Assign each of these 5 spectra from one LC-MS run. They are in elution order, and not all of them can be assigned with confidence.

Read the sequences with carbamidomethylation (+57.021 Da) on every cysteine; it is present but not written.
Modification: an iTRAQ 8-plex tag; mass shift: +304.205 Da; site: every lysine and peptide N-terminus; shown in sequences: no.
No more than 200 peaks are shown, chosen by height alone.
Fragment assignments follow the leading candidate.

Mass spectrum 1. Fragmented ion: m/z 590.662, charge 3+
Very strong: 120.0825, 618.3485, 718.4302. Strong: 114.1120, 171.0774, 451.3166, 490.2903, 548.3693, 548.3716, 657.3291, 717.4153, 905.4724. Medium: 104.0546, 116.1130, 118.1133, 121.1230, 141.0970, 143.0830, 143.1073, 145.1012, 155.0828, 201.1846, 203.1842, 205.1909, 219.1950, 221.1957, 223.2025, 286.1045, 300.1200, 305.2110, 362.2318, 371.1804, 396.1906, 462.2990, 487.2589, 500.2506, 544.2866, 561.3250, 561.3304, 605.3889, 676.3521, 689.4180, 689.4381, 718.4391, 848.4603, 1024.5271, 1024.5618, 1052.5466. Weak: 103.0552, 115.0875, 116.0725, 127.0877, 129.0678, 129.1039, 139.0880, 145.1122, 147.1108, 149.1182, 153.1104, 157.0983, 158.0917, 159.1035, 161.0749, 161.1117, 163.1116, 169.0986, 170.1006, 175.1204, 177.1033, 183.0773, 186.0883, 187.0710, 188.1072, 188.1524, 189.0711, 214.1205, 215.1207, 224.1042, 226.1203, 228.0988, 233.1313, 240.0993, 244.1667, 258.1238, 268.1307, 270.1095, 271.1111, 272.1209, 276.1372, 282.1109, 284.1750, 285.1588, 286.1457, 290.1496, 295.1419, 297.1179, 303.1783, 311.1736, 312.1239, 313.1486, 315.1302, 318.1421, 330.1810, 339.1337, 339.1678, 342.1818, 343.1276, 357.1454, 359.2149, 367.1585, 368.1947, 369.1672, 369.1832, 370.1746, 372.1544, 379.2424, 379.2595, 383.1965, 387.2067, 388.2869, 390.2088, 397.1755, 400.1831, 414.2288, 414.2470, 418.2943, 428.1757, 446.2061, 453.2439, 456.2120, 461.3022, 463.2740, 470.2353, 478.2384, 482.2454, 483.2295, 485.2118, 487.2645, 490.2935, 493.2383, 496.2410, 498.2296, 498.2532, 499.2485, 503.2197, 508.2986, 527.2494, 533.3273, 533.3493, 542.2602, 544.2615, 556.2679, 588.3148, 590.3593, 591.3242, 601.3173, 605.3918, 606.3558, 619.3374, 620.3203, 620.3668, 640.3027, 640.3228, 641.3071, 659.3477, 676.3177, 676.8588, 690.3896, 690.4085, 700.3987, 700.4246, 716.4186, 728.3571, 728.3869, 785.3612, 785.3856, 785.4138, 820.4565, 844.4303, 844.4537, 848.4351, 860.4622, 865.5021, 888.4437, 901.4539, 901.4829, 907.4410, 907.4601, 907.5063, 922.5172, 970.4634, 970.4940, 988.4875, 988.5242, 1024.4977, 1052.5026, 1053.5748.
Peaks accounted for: 451.32 = y1 +K, 548.37 = y2 +P, 605.39 = y3 +G, 718.44 = y4 +P(ox), 865.50 = y5 +F, 922.52 = y6 +G, 1053.57 = y7 +M, 362.23 = b1 +G, 490.29 = b2 +Q, 561.33 = b3 +A, 618.35 = b4 +G, 717.42 = b5 +V, 848.46 = b6 +M, 905.47 = b7 +G, 1052.55 = b8 +F, 700.42 = y4-H2O, 601.32 = b4-NH3, 700.40 = b5-NH3, 888.44 = b7-NH3, 462.30 = a2, 533.33 = a3, 689.42 = a5, 127.09 = internal GP-CO, 155.08 = internal GP, 157.10 = internal GV, 171.08 = internal P(ox)G, 268.13 = internal P(ox)GP, 318.14 = internal GFP(ox), 104.05 = immonium M, 305.21 = intact tag, 114.11 = reporter ion, 116.11 = reporter ion, 118.11 = reporter ion
Leading candidate: GQAGVMGFP(ox)GPK, secure, 99%

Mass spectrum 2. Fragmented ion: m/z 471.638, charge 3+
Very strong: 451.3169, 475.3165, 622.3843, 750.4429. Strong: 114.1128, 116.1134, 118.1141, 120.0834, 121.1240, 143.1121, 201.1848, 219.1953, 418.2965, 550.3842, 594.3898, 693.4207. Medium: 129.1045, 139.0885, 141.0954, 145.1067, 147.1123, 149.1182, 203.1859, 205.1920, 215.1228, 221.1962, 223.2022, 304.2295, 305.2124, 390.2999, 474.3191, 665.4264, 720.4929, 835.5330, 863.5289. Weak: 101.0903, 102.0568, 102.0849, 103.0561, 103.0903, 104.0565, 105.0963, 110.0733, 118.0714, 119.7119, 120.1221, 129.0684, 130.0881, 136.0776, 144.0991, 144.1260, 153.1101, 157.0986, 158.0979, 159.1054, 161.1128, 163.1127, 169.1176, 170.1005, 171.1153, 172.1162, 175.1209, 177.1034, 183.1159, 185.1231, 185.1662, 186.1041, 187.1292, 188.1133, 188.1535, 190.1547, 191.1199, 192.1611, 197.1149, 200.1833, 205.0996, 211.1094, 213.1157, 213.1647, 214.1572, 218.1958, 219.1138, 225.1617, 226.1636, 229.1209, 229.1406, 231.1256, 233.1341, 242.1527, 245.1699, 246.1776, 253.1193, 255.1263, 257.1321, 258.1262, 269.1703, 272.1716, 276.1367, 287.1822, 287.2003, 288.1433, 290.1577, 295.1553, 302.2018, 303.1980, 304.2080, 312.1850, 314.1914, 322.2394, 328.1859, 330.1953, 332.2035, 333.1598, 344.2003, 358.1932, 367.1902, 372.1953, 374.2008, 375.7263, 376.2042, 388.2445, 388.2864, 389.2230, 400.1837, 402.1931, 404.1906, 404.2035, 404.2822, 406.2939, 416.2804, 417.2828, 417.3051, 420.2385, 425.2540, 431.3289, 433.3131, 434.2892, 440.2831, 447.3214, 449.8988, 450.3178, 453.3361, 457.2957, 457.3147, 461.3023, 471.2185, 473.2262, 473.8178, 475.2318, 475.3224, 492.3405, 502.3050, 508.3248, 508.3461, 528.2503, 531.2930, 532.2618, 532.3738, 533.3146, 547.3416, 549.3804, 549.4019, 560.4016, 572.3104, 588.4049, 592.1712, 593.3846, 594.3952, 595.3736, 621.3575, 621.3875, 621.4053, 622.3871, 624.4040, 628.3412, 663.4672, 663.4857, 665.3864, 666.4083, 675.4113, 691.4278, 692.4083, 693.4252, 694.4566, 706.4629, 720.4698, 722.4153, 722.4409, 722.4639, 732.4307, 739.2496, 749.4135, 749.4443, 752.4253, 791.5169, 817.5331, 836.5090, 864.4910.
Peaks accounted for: 451.32 = y1 +K, 226.16 = y1++, 550.38 = y2 +V, 663.47 = y3 +L, 720.49 = y4 +G, 791.52 = y5 +A, 418.30 = b1 +L, 475.32 = b2 +G, 622.38 = b3 +F, 693.43 = b4 +A, 750.44 = b5 +G, 863.53 = b6 +L, 434.29 = y1-NH3, 532.37 = y2-H2O, 675.41 = b4-H2O, 732.43 = b5-H2O, 390.30 = a1, 447.32 = a2, 594.39 = a3, 665.43 = a4, 835.53 = a6, 219.11 = internal FA, 305.21 = intact tag, 114.11 = reporter ion, 116.11 = reporter ion, 118.11 = reporter ion, 120.12 = reporter ion
Leading candidate: LGFAGLVK, secure, 99%

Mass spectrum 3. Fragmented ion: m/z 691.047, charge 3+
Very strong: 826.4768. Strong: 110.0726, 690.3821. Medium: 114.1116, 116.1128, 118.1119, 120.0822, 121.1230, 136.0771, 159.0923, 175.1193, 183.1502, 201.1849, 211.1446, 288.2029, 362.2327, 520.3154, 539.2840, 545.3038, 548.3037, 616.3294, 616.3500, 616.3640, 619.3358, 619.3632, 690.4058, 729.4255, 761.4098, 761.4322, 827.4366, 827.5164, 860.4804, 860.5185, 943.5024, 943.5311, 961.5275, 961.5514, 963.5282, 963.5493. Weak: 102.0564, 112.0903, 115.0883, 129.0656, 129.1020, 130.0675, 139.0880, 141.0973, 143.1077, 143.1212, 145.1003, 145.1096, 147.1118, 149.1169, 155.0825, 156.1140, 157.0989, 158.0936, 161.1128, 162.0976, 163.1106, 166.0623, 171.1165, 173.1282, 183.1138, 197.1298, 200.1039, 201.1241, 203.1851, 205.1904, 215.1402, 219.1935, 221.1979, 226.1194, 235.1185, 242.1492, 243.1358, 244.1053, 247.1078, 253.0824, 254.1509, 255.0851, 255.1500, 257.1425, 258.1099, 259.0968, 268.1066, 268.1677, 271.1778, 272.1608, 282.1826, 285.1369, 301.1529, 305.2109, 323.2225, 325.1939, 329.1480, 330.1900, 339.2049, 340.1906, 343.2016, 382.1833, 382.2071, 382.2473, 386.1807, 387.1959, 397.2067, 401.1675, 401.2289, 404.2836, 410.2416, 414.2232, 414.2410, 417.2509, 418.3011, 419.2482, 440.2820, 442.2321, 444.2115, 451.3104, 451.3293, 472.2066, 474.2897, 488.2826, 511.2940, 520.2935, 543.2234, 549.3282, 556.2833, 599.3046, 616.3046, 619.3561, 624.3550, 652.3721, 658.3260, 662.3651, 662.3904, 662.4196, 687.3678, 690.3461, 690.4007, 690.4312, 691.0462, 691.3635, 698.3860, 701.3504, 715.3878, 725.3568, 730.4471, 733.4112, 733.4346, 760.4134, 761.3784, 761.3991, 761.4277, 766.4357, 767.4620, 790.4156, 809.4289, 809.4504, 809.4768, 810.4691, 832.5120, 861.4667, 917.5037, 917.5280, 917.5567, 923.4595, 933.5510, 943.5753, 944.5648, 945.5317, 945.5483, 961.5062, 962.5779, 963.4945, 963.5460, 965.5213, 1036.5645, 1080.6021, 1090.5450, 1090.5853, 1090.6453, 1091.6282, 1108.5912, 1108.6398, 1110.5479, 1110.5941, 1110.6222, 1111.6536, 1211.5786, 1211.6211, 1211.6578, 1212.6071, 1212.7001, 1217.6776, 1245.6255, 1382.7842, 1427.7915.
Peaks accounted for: 175.12 = y1 +R, 288.20 = y2 +L, 417.25 = y3 +E, 488.28 = y4 +A, 545.30 = y5 +G, 616.35 = y6 +A, 729.43 = y7 +L, 826.48 = y8 +P, 963.53 = y9 +H, 1110.59 = y10 +F, 1211.66 = y11 +T, 362.23 = b1 +G, 548.30 = b2 +W, 619.36 = b3 +A, 761.43 = b5 +AA, 860.48 = b6 +V, 961.55 = b7 +T, 1108.59 = b8 +F, 158.09 = y1-NH3, 271.18 = y2-NH3, 599.30 = y6-NH3, 809.45 = y8-NH3, 945.53 = y9-H2O, 943.53 = b7-H2O, 1090.59 = b8-H2O, 520.32 = a2, 733.43 = a5, 933.55 = a7, 691.05 = p+++, 129.07 = internal AG, 173.13 = internal VT-CO, 183.11 = internal VT-H2O, 183.15 = internal PL-CO, 200.10 = internal AGA, 201.12 = internal VT, 211.14 = internal PL, 215.14 = internal EL-CO, 235.12 = internal HP, 242.15 = internal AAV, 243.14 = internal EL, 254.15 = internal AVT-H2O, 258.11 = internal GAE, 272.16 = internal AVT, 282.18 = internal PLA, 285.14 = internal FH, 329.15 = internal AGAE, 339.20 = internal PLAG, 386.18 = internal TFH, 410.24 = internal PLAGA, 539.28 = internal PLAGAE, 102.06 = immonium E, 110.07 = immonium H, 159.09 = immonium W, 305.21 = intact tag, 114.11 = reporter ion, 116.11 = reporter ion, 118.11 = reporter ion
Leading candidate: GWAAAVTFHPLAGAELR, secure, 99%

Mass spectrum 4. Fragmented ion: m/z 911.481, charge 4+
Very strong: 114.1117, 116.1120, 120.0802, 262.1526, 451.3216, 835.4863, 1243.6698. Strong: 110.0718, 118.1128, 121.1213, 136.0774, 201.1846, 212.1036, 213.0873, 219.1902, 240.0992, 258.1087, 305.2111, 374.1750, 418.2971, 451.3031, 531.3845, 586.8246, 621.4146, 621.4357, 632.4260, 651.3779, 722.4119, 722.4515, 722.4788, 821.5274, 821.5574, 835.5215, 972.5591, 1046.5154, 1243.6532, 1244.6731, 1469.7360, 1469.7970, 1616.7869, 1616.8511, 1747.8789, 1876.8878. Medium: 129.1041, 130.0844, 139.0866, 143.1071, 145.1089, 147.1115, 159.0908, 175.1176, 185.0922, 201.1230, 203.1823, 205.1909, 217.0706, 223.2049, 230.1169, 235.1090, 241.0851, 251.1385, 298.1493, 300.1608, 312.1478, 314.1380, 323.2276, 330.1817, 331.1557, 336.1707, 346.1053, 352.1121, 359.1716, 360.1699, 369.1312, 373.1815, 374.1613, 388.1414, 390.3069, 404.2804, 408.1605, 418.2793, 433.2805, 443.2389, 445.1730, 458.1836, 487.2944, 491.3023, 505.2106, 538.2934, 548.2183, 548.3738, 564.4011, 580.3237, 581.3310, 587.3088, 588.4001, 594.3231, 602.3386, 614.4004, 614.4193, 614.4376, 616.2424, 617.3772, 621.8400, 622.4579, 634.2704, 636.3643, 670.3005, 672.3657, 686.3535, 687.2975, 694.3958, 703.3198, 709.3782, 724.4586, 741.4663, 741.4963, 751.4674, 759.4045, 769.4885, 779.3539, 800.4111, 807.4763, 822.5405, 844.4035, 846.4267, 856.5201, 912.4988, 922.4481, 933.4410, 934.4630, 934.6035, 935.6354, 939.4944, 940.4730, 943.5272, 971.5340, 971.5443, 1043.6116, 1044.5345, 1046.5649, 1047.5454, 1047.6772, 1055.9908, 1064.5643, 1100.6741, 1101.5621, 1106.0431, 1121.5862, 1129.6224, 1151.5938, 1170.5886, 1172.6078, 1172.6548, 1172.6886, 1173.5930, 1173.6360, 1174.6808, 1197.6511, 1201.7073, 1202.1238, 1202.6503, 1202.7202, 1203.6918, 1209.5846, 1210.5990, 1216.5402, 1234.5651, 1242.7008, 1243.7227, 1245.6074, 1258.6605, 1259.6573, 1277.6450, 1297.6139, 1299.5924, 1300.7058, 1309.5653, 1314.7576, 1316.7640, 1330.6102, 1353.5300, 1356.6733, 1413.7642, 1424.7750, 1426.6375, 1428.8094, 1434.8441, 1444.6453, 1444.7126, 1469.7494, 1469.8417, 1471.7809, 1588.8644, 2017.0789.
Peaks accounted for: 451.32 = y1 +K, 564.40 = y2 +I, 621.41 = y3 +G, 722.48 = y4 +T, 821.53 = y5 +V, 651.38 = b3 +QFA, 722.41 = b4 +A, 835.49 = b5 +I, 972.56 = b6 +H, 1043.61 = b7 +A, 1172.65 = b8 +E, 586.82 = b8++, 1243.67 = b9 +A, 1469.80 = b11 +PE, 1616.85 = b12 +F, 1747.88 = b13 +M, 1876.89 = b14 +E, 1055.99 = b16++ +M(ox)S, 800.41 = b12-NH3++, 408.16 = internal EFM, 505.21 = internal PEFM, 110.07 = immonium H, 305.21 = intact tag, 114.11 = reporter ion, 116.11 = reporter ion, 118.11 = reporter ion, 121.12 = reporter ion, 1244.67 = b9 13C
Leading candidate: QFAAIHAEAPEFMEM(ox)SVEQEILVTGIK, favoured, 70%; QFAAIHAEAPEFM(ox)EMSVEQEILVTGIK, outside chance, 30%

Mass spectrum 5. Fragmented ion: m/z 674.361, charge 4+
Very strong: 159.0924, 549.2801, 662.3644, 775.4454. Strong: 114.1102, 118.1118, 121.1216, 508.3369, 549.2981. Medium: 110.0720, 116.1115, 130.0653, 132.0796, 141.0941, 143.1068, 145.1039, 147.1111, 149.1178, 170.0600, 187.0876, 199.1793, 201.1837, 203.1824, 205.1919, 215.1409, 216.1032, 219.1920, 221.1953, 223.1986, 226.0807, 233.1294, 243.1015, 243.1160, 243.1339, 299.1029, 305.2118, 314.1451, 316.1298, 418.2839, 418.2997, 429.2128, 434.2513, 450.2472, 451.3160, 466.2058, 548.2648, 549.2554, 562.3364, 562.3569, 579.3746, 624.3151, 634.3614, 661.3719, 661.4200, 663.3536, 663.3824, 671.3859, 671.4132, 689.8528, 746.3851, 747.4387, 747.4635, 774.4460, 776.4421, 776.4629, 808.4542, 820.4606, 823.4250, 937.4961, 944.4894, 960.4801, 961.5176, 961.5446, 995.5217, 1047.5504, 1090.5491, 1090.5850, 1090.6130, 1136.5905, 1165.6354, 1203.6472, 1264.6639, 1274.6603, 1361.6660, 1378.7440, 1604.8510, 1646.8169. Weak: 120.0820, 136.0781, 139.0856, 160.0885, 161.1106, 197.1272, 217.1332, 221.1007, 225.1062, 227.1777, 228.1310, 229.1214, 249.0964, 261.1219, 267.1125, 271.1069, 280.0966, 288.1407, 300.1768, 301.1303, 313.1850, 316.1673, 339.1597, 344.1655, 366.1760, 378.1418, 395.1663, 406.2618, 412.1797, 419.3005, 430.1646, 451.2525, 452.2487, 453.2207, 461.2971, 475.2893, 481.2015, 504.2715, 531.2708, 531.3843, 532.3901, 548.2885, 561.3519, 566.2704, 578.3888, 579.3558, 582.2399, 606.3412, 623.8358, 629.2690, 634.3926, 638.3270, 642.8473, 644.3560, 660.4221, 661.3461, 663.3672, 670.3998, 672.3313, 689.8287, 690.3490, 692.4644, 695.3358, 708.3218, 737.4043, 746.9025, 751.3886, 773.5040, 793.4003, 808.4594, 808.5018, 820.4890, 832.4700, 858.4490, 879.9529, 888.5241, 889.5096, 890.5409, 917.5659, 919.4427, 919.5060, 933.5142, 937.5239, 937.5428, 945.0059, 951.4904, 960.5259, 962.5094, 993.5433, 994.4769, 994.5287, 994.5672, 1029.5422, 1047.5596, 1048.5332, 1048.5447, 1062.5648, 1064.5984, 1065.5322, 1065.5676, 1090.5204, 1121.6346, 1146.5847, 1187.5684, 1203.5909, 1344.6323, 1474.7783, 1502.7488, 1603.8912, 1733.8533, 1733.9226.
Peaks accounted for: 451.32 = y1 +K, 508.34 = y2 +G, 671.41 = y3 +Y, 808.46 = y4 +H, 937.50 = y5 +E, 1065.57 = y6 +Q, 1136.59 = y7 +A, 1264.66 = y8 +Q, 689.85 = y9++ +N, 746.39 = y10++ +L, 1604.85 = y11 +L, 1733.92 = y12 +E, 960.48 = y13++ +W, 434.25 = b1 +E, 549.28 = b2 +D, 662.36 = b3 +L, 775.45 = b4 +I, 961.52 = b5 +W, 1090.59 = b6 +E, 1203.65 = b7 +L, 919.51 = y5-H2O, 1047.55 = y6-H2O, 1048.53 = y6-NH3, 623.84 = y8-H2O++, 624.32 = y8-NH3++, 1361.67 = y9-NH3, 1474.78 = y10-NH3, 858.45 = y12-H2O++, 951.49 = y13-H2O++, 1064.60 = y15-H2O++, 531.27 = b2-H2O, 644.36 = b3-H2O, 406.26 = a1, 634.36 = a3, 228.13 = internal LN, 243.13 = internal EL, 301.13 = internal HY, 314.15 = internal NQA, 316.13 = internal WE, 395.17 = internal QEH, 429.21 = internal IWE, 466.21 = internal AQEH, 110.07 = immonium H, 136.08 = immonium Y, 159.09 = immonium W, 305.21 = intact tag, 114.11 = reporter ion, 116.11 = reporter ion, 118.11 = reporter ion, 121.12 = reporter ion, 663.37 = b3 13C, 690.35 = y9++ 13C, 776.44 = b4 13C, 1048.54 = y6-H2O 13C
Leading candidate: EDLIWELLNQAQEHYGK, secure, 99%

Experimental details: Sample source (organism): Felis catus. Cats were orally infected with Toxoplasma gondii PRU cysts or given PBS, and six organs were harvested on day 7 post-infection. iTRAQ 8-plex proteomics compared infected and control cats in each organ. The peptides result from digestion with trypsin. The spectra were recorded on TripleTOF 5600.